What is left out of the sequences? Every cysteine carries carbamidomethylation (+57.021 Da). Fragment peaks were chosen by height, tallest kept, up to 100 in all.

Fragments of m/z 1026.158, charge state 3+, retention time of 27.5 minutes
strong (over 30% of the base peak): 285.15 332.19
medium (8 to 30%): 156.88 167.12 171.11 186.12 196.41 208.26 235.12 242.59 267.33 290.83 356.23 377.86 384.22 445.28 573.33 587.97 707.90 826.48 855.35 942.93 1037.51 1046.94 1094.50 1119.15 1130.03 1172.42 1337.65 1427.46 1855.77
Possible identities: {"VANVVGHTMQYHPHGDASIGDAM(ox)VQIGQK": "moderate", "VANVVGHTM(ox)QYHPHGDASIGDAMVQIGQK": "very weak"}
Positional isomers that this scan does not fully resolve.
Protein match: DNA topoisomerase (ATP-hydrolyzing) (Fjoh_2475, A5FH14) | Protein positions: 112-140 | Measured neutral mass: 3075.452 Da
Explained peaks (first sequence):
  285.15 b3
  332.19 y3
  384.22 b4
  356.23 a4
  445.28 y4
  171.11 b2
  826.48 y8-64
  235.12 internal HP
  573.33 y5
  1037.51 b10
  942.93 b18-17^2+
  1337.65 b12

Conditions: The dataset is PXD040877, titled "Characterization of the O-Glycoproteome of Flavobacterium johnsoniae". The biological material was derived from Flavobacterium johnsoniae UW101. Sample conditions: strain: UW101; material: soluble fraction; extract: SDS-PAGE gel bands, trypsin digest. Digestion protease: trypsin. MS instrument: Orbitrap Fusion Lumos.